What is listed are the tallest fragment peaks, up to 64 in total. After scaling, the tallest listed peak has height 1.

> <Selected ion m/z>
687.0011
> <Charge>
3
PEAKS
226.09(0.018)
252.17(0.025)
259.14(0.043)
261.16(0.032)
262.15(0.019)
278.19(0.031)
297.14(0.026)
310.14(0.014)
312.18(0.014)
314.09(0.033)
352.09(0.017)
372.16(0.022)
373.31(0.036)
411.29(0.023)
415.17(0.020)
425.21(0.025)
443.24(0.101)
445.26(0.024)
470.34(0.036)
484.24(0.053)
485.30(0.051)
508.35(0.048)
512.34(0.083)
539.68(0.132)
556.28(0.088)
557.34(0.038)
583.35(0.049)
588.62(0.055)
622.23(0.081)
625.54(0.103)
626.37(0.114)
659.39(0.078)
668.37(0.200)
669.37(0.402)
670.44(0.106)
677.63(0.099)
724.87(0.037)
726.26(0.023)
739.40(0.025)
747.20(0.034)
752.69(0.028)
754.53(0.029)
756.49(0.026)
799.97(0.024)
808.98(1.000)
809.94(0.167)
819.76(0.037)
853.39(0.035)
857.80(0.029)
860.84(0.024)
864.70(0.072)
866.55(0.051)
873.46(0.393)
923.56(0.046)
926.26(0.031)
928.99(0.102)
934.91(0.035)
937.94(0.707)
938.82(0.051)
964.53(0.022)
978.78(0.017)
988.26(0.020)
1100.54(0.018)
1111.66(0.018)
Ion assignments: 724.87 [y12++]; 808.98 [y14++]; 539.68 [y14+++]; 873.46 [y15++]; 937.94 [y16++]; 314.09 [b3+]; 443.24 [b4+]; 928.99 [y16-H2O++]; 425.21 [b4-H2O+]; 512.34 [a5+]
Sequence: ALEEPAVDM(+15.99)LHTVTDM(+15.99)VR [doubtful, 20%] or ALEEP(+15.99)AVDM(+15.99)LHTVTDMVR [doubtful, 15%] or something else [leaning, 65%]

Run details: The sample originates from Homo sapiens. Sample details: strain: 293T; material: cell lysate; extract: streptavidin affinity purification. Cleavage enzyme: trypsin. Instrument = LTQ Orbitrap Velos. Expect fragment mass errors of up to 0.5 m/z.